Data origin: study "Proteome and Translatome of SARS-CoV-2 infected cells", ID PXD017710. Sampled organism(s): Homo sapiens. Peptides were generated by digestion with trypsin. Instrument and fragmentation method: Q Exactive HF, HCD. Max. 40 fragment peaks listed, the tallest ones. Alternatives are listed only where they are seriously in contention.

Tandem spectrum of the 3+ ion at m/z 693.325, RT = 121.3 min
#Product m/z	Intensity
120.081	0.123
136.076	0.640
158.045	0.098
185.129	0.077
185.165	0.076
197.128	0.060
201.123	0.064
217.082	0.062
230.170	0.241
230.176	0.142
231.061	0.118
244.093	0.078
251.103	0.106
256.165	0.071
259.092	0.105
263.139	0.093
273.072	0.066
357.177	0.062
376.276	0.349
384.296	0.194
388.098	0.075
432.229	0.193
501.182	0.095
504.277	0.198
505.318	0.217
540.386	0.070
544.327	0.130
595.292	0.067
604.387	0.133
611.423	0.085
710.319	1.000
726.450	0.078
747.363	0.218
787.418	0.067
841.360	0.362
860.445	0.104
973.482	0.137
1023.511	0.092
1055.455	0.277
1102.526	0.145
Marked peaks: 504.277: y4, 747.363: y6 +NE, 860.445: y7 +L, 1023.511: y8 +Y, 432.229: b2 +[TMT6plex]-SD, 595.292: b3 +Y, 710.319: b4 +D, 841.360: b5 +M, 1055.455: b7 +VD, 217.082: y2-H2O, 244.093: NE internal, 357.177: LNE internal, 136.076: Imm-Y, 230.170: whole tag
Top candidate: [TMT6plex]-SDYDMVDYLNELRES, very high, 99%
PTMs: a TMT 6/10/11-plex tag on the N-terminus
Theoretical neutral mass: 2076.9513 Da
Bonds covered: 8 of 14
Source protein: Importin subunit beta-1 (KPNB1, Q14974)
Location: 750-764
Species: Homo sapiens
Observed mass: 2076.953 Da
Peptide ends: one end was not made by the enzyme
Order taken from the database: S1-D2, V6-D7, N10-E11, L12-S15